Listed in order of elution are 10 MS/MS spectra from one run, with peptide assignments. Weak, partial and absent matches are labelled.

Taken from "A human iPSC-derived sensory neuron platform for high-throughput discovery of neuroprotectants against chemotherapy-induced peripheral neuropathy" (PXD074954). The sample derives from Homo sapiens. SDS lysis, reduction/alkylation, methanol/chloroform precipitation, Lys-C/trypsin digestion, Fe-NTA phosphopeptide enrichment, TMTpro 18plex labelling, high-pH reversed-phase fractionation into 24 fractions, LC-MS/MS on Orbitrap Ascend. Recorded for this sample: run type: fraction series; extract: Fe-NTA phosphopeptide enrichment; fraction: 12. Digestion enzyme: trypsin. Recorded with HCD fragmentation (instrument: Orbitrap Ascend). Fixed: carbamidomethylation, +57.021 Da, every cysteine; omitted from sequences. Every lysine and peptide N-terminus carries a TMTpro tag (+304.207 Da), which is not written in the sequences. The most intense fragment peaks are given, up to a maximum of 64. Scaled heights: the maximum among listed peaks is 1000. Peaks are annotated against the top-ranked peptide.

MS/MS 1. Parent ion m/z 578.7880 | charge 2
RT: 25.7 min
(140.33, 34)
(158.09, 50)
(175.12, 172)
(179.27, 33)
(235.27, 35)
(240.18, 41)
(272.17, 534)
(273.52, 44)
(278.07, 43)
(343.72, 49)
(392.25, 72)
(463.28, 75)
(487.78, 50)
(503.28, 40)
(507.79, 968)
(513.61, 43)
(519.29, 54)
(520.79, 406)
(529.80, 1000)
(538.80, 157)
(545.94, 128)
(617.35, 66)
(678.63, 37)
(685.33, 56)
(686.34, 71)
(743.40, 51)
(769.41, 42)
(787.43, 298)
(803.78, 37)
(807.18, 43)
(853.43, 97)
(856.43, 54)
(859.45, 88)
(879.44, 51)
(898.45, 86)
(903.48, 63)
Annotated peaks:
* 175.12 = y1
* 272.17 = y2
* 392.25 = b1
* 463.28 = b2
* 617.35 = b4
* 158.09 = y1-NH3
* 787.43 = b6-H3PO4
* 529.80 = precursor-H3PO4++
Interpretation: SAPGTS(+79.97)PR (confidence 98%)
Chemical formula: C39[13C]7H79N12[15N]2O18P | Calculated monoisotopic mass: 1155.5610 Da | Mass error: +0.4 ppm | Stretches of unproven order: P3-G4, T5-S6

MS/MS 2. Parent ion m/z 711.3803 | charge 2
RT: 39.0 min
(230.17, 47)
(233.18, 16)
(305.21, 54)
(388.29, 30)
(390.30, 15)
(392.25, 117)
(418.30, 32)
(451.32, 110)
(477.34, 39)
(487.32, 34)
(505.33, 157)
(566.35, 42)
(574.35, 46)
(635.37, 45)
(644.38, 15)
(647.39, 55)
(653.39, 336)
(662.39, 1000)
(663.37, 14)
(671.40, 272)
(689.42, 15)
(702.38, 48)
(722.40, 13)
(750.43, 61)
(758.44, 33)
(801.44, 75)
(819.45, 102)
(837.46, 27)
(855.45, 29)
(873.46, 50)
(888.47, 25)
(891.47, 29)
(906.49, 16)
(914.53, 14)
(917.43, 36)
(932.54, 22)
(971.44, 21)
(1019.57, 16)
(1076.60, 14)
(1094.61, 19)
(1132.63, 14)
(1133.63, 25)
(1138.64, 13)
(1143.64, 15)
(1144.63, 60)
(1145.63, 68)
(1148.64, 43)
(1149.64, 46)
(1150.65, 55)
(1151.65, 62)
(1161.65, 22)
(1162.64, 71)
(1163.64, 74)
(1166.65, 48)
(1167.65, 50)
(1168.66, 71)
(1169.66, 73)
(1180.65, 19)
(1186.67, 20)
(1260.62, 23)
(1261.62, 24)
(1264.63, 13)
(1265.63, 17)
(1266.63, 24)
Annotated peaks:
* 451.32 = y1
* 566.35 = y2
* 917.43 = y5
* 392.25 = b1
* 505.33 = b2
* 689.42 = b4
* 971.44 = b6
* 635.37 = y3-H3PO4
* 722.40 = y4-H3PO4
* 819.45 = y5-H3PO4
* 932.54 = y6-H3PO4
* 487.32 = b2-H2O
* 758.44 = b5-H3PO4
* 873.46 = b6-H3PO4
* 477.34 = a2
* 662.39 = precursor-H3PO4++
* 702.38 = precursor-H2O++
* 305.21 = cleaved tag
Interpretation: SLPSS(+79.97)DK (confidence 45%); or SLPS(+79.97)SDK (confidence 30%); or ISS(+79.97)PSDK (confidence 25%)

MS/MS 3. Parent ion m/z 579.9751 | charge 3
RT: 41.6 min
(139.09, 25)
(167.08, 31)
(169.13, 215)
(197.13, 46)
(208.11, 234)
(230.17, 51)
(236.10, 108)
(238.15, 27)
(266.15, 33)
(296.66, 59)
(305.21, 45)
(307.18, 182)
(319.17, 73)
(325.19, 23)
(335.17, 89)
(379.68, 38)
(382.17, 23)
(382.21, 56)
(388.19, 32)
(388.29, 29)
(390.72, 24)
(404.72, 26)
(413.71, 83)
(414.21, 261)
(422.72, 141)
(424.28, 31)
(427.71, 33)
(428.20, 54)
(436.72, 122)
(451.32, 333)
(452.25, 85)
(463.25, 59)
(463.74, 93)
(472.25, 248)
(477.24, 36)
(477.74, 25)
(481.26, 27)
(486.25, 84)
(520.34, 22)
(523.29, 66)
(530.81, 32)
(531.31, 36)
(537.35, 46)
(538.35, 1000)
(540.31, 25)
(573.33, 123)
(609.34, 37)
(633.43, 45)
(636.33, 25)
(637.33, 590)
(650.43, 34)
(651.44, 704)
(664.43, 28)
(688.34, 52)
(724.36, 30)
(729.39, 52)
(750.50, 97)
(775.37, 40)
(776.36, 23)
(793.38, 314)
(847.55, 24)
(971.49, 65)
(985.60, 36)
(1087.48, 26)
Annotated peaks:
* 451.32 = y1
* 538.35 = y2
* 651.44 = y3
* 750.50 = y4
* 847.55 = y5
* 424.28 = y5++
* 452.25 = b1
* 523.29 = b2
* 637.33 = b3
* 724.36 = b4
* 1087.48 = b7
* 520.34 = y2-H2O
* 633.43 = y3-H2O
* 573.33 = b3-CH4SO
* 793.38 = b5-H3PO4
* 609.34 = a3
* 169.13 = internal PV-CO
* 197.13 = internal PV
* 305.21 = cleaved tag
Interpretation: M(+15.99)ANSS(+79.97)PVLSK (confidence 98%)
Chemical formula: C59[13C]14H127N14[15N]4O25PS | Calculated monoisotopic mass: 1736.9029 Da | Mass error: +0.3 ppm | Stretches of unproven order: none

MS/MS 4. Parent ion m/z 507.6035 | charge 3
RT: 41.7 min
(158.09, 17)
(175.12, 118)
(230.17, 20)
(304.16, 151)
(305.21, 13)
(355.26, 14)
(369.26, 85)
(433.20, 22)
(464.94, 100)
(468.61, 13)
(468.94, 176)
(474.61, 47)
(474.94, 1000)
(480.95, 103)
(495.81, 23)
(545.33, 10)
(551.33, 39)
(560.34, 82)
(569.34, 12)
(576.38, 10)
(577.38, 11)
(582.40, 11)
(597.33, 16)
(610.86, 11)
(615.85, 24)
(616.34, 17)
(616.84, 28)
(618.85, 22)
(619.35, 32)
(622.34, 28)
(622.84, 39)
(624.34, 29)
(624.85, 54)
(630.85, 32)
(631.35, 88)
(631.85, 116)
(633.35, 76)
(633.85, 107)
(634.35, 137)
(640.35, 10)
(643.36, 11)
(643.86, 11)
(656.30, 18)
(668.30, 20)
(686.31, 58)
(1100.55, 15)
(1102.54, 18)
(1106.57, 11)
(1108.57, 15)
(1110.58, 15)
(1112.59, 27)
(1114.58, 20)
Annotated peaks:
* 175.12 = y1
* 304.16 = y2
* 433.20 = y3
* 369.26 = b1++
* 158.09 = y1-NH3
* 686.31 = y6-H3PO4
* 495.81 = b4-H3PO4++
* 560.34 = b5-H3PO4++
* 624.85 = b6-H3PO4++
* 474.94 = precursor-H3PO4+++
* 305.21 = cleaved tag
Interpretation: KPSS(+79.97)EER (confidence 65%); or KPS(+79.97)SEER (confidence 30%)

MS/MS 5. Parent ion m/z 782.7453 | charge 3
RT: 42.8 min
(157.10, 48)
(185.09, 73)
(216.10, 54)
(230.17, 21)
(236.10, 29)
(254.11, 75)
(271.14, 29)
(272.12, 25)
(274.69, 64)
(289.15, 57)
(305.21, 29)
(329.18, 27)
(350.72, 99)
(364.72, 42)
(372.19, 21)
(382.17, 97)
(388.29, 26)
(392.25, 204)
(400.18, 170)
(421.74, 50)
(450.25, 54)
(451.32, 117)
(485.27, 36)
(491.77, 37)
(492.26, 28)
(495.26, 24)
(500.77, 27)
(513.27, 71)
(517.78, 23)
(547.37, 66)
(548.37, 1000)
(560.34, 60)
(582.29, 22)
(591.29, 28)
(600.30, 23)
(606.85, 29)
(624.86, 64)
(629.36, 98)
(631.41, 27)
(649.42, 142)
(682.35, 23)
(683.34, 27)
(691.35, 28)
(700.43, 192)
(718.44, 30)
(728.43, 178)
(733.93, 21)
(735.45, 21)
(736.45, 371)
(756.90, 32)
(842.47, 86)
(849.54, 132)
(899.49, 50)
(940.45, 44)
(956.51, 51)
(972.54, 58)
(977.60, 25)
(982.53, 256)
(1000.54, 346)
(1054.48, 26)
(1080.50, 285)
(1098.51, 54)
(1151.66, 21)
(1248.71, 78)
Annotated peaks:
* 451.32 = y1
* 548.37 = y2
* 274.69 = y2++
* 649.42 = y3
* 736.45 = y4
* 849.54 = y5
* 977.60 = y6
* 1151.66 = y8
* 1248.71 = y9
* 624.86 = y9++
* 392.25 = b1
* 560.34 = b3
* 940.45 = b6
* 1098.51 = b8
* 631.41 = y3-H2O
* 718.44 = y4-H2O
* 629.36 = b4-H3PO4
* 728.43 = b5-H3PO4
* 842.47 = b6-H3PO4
* 899.49 = b7-H3PO4
* 1000.54 = b8-H3PO4
* 1080.50 = b8-H2O
* 157.10 = internal PS-CO
* 185.09 = internal PS
* 216.10 = internal SQ
* 254.11 = internal PSS-H2O
* 271.14 = internal VNG
* 272.12 = internal PSS
* 329.18 = internal SQL
* 372.19 = internal VNGT
* 400.18 = internal PSSQ
* 513.27 = internal PSSQL
* 600.30 = internal PSSQLS
* 305.21 = cleaved tag
Interpretation: SPAS(+79.97)VNGTPSSQLSTPK (confidence 99%)
Chemical formula: C85[13C]14H167N22[15N]4O36P | Calculated monoisotopic mass: 2345.2125 Da | Mass error: +0.7 ppm | Stretches of unproven order: P2-A3, S4-N6, G7-T8

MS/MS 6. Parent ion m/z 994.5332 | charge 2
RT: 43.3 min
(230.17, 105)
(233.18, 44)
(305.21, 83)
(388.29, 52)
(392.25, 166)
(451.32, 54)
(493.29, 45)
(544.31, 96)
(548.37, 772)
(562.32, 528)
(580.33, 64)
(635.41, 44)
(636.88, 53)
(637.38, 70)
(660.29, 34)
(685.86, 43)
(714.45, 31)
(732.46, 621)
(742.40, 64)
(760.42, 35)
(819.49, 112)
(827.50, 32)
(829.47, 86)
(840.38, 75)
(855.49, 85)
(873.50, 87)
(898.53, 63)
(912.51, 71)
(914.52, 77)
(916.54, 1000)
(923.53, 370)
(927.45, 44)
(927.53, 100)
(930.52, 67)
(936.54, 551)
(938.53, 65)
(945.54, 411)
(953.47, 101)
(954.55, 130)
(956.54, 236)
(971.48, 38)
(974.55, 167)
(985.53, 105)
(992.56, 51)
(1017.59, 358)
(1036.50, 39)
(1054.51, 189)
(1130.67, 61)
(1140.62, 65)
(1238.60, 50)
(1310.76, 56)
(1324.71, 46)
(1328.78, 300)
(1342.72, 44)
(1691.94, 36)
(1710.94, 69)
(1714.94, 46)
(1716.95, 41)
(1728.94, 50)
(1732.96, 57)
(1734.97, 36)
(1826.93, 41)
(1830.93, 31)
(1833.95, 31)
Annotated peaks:
* 451.32 = y1
* 548.37 = y2
* 635.41 = y3
* 732.46 = y4
* 819.49 = y5
* 916.54 = y6
* 1017.59 = y7
* 1130.67 = y8
* 1328.78 = y10
* 392.25 = b1
* 493.29 = b2
* 660.29 = b3
* 971.48 = b6
* 714.45 = y4-H2O
* 898.53 = y6-H2O
* 1310.76 = y10-H2O
* 562.32 = b3-H3PO4
* 760.42 = b5-H3PO4
* 840.38 = b5-H2O
* 873.50 = b6-H3PO4
* 953.47 = b6-H2O
* 974.55 = b7-H3PO4
* 1054.51 = b7-H2O
* 1238.60 = b9-H2O
* 1342.72 = b11-H3PO4
* 945.54 = precursor-H3PO4++
* 985.53 = precursor-H2O++
* 305.21 = cleaved tag
Interpretation: STS(+79.97)PTLTPSPSPK (confidence 99%)
Chemical formula: C72[13C]14H145N16[15N]4O30P | Calculated monoisotopic mass: 1987.0524 Da | Mass error: -0.3 ppm | Stretches of unproven order: P4-T5

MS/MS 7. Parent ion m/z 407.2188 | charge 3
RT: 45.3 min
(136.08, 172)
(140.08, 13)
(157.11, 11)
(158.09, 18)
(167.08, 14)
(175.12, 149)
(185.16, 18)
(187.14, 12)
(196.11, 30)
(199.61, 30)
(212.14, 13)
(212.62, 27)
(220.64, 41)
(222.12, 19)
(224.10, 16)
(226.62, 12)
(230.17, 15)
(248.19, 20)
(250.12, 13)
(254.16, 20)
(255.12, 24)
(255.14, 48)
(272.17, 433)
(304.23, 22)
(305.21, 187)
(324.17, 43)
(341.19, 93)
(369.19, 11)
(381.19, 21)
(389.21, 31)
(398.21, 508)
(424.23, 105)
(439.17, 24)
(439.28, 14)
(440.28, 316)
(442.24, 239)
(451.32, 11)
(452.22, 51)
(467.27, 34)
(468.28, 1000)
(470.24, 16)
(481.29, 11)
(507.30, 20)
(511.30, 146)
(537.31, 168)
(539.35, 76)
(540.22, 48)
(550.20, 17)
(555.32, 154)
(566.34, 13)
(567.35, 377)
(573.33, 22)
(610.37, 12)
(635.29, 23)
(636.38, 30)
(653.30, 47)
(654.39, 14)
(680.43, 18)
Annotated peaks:
* 175.12 = y1
* 272.17 = y2
* 439.17 = y3
* 540.22 = y4
* 653.30 = y5
* 468.28 = b1
* 567.35 = b2
* 680.43 = b3
* 157.11 = y1-H2O
* 158.09 = y1-NH3
* 254.16 = y2-H2O
* 255.14 = y2-NH3
* 341.19 = y3-H3PO4
* 442.24 = y4-H3PO4
* 555.32 = y5-H3PO4
* 635.29 = y5-H2O
* 654.39 = y6-H3PO4
* 440.28 = a1
* 539.35 = a2
* 136.08 = immonium Y
* 305.21 = cleaved tag
Interpretation: YVLTS(+79.97)PR (confidence 99%)
Chemical formula: C46[13C]7H88N11[15N]2O17P | Calculated monoisotopic mass: 1218.6334 Da | Mass error: +0.9 ppm | Stretches of unproven order: none

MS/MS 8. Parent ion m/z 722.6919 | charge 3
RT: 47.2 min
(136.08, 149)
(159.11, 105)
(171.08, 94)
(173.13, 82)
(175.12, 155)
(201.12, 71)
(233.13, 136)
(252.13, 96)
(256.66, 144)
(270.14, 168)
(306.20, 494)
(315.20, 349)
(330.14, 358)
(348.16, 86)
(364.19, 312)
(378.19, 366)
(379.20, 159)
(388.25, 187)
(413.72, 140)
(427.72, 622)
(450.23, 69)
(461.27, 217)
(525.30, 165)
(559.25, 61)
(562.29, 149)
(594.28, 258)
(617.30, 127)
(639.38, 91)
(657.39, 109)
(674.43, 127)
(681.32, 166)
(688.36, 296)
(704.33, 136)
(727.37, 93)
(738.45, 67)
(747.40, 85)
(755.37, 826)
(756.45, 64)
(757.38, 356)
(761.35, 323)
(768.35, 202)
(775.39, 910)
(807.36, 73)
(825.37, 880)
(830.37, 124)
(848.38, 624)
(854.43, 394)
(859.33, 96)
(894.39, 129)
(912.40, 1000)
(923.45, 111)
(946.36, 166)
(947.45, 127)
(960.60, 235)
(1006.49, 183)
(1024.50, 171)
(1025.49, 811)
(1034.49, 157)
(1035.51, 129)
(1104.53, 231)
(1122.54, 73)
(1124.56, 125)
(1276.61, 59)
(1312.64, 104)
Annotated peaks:
* 175.12 = y1
* 450.23 = y4
* 594.28 = y6
* 681.32 = y7
* 768.35 = y8
* 825.37 = y9
* 912.40 = y10
* 1025.49 = y11
* 1124.56 = y12
* 1312.64 = y14
* 559.25 = b2
* 755.37 = b4
* 854.43 = b5
* 807.36 = y9-H2O
* 894.39 = y10-H2O
* 461.27 = b2-H3PO4
* 657.39 = b4-H3PO4
* 756.45 = b5-H3PO4
* 923.45 = b6-H2O
* 1024.50 = b7-H2O
* 727.37 = a4
Interpretation: SS(+79.97)PVVSTVLSGSSGSSSTR (confidence 75%); or S(+79.97)SPVVSTVLSGSSGSSSTR (confidence 20%)

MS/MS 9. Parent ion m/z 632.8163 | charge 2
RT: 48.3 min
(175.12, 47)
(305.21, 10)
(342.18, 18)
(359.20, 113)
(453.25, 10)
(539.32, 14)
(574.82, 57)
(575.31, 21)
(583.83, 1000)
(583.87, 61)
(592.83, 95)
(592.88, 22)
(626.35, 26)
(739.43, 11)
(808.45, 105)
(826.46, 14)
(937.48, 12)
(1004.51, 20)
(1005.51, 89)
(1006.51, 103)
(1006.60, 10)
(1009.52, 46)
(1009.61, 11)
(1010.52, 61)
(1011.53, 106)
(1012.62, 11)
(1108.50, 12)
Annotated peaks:
* 175.12 = y1
* 359.20 = y3
* 539.32 = b2
* 626.35 = b3
* 739.43 = b4
* 342.18 = y3-NH3
* 808.45 = b5-H3PO4
* 583.83 = precursor-H3PO4++
* 305.21 = cleaved tag
Interpretation: SFSIS(+79.97)PSR (confidence 98%)
Chemical formula: C46[13C]7H87N12[15N]2O19P | Calculated monoisotopic mass: 1263.6185 Da | Mass error: -0.4 ppm | Stretches of unproven order: S1-F2, P6-S7

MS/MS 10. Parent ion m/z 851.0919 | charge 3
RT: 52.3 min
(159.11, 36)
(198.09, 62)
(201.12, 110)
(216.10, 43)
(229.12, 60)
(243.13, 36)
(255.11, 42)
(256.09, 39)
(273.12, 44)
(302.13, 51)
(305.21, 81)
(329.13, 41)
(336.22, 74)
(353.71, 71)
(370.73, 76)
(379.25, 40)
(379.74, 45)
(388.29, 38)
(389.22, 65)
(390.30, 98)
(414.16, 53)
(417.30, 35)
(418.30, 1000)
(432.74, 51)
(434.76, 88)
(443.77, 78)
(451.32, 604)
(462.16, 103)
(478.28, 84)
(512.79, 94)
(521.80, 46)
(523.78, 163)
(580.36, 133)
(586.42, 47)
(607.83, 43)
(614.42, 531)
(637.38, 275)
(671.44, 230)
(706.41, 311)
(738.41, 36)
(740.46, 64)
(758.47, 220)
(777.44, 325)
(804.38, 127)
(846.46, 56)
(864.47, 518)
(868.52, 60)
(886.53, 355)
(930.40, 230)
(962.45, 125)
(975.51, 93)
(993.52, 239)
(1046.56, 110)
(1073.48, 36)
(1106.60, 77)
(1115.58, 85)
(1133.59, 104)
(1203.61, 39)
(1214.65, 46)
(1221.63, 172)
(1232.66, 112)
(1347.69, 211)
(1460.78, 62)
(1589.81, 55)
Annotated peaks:
* 451.32 = y1
* 580.36 = y2
* 637.38 = y3
* 804.38 = y4
* 962.45 = y6
* 418.30 = b1
* 614.42 = b3
* 671.44 = b4
* 758.47 = b5
* 886.53 = b6
* 1046.56 = b7
* 1133.59 = b8
* 1232.66 = b9
* 1347.69 = b10
* 1460.78 = b11
* 1589.81 = b12
* 706.41 = y4-H3PO4
* 353.71 = y4-H3PO4++
* 777.44 = y5-H3PO4
* 389.22 = y5-H3PO4++
* 864.47 = y6-H3PO4
* 432.74 = y6-H3PO4++
* 993.52 = y7-H3PO4
* 1073.48 = y7-H2O
* 1106.60 = y8-H3PO4
* 1221.63 = y9-H3PO4
* 740.46 = b5-H2O
* 868.52 = b6-H2O
* 1115.58 = b8-H2O
* 1214.65 = b9-H2O
* 390.30 = a1
* 586.42 = a3
* 198.09 = internal SQ-H2O
* 201.12 = internal DL-CO
* 216.10 = internal SQ
* 229.12 = internal DL
* 243.13 = internal LE
* 255.11 = internal GSQ-H2O
* 273.12 = internal GSQ
* 302.13 = internal SVD
* 462.16 = internal CSVD
* 305.21 = cleaved tag
Interpretation: LPVGSQCSVDLESAS(+79.97)GEK (confidence 99%)
Chemical formula: C92[13C]14H178N23[15N]4O40PS | Calculated monoisotopic mass: 2550.2534 Da | Mass error: +0.2 ppm | Stretches of unproven order: P2-V3, S13-A14